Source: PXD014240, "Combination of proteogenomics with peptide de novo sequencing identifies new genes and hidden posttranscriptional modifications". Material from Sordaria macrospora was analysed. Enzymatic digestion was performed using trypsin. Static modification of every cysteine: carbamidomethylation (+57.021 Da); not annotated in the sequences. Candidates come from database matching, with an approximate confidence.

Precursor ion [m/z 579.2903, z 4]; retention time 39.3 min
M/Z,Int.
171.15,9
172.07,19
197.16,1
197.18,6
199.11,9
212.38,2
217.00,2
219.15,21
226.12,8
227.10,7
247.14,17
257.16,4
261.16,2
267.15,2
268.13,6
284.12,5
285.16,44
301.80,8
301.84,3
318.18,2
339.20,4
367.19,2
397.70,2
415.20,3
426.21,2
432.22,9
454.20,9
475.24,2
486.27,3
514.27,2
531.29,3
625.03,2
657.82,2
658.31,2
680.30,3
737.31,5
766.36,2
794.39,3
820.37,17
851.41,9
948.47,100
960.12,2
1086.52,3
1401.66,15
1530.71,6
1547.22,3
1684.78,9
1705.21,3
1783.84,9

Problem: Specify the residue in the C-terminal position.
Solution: The residue is lysine (K).

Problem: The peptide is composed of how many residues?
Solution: 22 residues in total.

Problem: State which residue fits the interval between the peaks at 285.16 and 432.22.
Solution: The distance between the peaks is 147.06, which fits the residue mass of phenylalanine (F), 147.07.

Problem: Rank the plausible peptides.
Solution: NGLFVVGPESASAHPGPACYRK (confidence 99%)

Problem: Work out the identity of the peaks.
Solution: {"172.07": "b2+", "199.11": "internal PE-CO", "219.15": "internal FV-CO", "226.12": "internal GPA", "227.10": "internal PE", "247.14": "internal FV", "257.16": "a3+", "261.16": "internal LF", "267.15": "b3-H2O+", "268.13": "b3-NH3+", "284.12": "internal GPE", "285.16": "b3+", "318.18": "internal GLF", "397.70": "y6++", "415.20": "y11+++", "426.21": "y7++", "432.22": "b4+", "514.27": "b5-NH3+", "531.29": "b5+", "657.82": "y12++", "794.39": "y6+", "851.41": "y7+", "948.47": "y8+", "1401.66": "y13+", "1530.71": "y14+", "1684.78": "y16+", "1783.84": "y17+"}

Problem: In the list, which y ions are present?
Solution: y6, y7, y8, y11, y12, y13, y14, y16 and y17.

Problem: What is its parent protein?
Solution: 5-oxoprolinase (SMACR_03136, A0A8S8ZXX1), residues 395 to 416.